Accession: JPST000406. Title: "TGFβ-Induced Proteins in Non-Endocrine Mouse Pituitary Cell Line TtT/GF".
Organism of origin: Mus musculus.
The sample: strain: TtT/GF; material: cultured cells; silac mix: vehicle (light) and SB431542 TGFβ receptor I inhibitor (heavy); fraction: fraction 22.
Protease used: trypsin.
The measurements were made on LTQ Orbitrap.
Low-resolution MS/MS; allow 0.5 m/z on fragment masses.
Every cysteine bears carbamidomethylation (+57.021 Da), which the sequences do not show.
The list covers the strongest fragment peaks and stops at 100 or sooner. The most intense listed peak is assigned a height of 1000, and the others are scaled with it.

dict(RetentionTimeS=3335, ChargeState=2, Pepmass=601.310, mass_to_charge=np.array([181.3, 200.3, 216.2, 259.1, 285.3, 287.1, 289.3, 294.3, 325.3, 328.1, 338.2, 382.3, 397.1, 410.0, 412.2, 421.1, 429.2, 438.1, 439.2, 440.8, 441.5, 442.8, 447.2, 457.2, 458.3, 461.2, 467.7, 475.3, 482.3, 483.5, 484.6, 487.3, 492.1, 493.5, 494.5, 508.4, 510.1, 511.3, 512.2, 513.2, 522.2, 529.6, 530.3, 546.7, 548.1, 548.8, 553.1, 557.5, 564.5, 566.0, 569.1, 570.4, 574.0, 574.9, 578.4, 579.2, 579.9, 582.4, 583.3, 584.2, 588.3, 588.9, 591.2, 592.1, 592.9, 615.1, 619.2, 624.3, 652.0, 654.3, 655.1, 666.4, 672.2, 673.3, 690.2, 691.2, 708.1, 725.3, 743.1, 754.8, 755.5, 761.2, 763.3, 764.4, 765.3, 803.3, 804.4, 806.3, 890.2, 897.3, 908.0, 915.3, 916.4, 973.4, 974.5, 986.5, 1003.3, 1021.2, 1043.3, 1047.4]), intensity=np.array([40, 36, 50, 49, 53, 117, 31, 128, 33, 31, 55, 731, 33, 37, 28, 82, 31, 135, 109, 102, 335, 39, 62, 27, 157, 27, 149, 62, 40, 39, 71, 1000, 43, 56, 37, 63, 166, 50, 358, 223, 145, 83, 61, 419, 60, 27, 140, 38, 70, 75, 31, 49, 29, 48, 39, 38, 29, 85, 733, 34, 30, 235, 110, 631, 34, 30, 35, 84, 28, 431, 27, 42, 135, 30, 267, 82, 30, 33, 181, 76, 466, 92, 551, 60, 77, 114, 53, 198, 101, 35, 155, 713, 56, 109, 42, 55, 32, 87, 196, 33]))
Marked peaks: 294.3 (y2+); 441.5 (y3+); 512.2 (y4+); 583.3 (y5+); 654.3 (y6+); 755.5 (y7+); 915.3 (y8+); 458.3 (y8++); 986.5 (y9+); 1043.3 (y10+); 522.2 (y10++); 287.1 (b4+); 548.1 (b6+); 619.2 (b7+); 690.2 (b8+); 761.2 (b9+); 1021.2 (b11+); 897.3 (y8-H2O+); 672.2 (b8-H2O+); 743.1 (b9-H2O+); 890.2 (b10-H2O+); 1003.3 (b11-H2O+); 259.1 (a4+); 592.1 (prec-H2O++); 584.2 (y5+ M+1); 655.1 (y6+ M+1); 673.3 (b8-H2O+ M+1); 691.2 (b8+ M+1); 916.4 (y8+ M+1)
Proposed sequence: SAGACTAAAFLR[+6.0201] - firm, 99%
Modifications: a heavy SILAC label on R12
Molecular formula: C44[13C]6H82N16O16S
Share of listed intensity explained: 45%
Bonds covered: 10 of 11
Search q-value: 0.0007
Protein match: Cytosol aminopeptidase (Lap3, Q9CPY7)
Location: 458-469
Protein's organism: Mus musculus